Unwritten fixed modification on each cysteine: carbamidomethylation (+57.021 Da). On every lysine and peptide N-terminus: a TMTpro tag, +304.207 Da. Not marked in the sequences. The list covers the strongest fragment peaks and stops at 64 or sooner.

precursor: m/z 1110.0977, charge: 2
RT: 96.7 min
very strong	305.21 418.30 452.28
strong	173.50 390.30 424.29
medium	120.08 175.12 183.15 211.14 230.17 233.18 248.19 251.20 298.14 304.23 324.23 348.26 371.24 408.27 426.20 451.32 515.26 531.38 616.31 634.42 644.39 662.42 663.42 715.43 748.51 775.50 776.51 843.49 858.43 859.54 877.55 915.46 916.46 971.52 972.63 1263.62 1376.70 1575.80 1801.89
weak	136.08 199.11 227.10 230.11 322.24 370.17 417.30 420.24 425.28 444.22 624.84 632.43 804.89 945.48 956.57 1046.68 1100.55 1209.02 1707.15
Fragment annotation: b1 (418.30), intact tag (305.21), a1 (390.30), y1 (175.12), y16 (1801.89), y6 (616.31), internal-PEAQ (426.20), y14 (1575.80), y9 (971.52), y11 (1263.62), internal-PEA (298.14), b5 (843.49), b4 (715.43), b3 (644.39), y5 (515.26), y8 (858.43), y12 (1376.70), y4 (444.22), y3-17 (370.17), internal-TAG (230.11), immonium Y (136.08), y10 (1100.55), b6 (956.57)
Rank 1: LPEAQLYELLETAGPDR
How sure: 0.99
Mass error: +0.1 ppm
Explained intensity: 46%
Cleavages seen: 12 of 16
Precursor neutral mass: 2218.181 Da
Residues whose order the peaks leave open: P2-E3, L10-E11, G14-D16

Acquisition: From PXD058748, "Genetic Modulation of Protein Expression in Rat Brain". In terms of species, the sample is from Rattus norvegicus. The protease here was trypsin. Data were collected with HCD fragmentation on Orbitrap Fusion.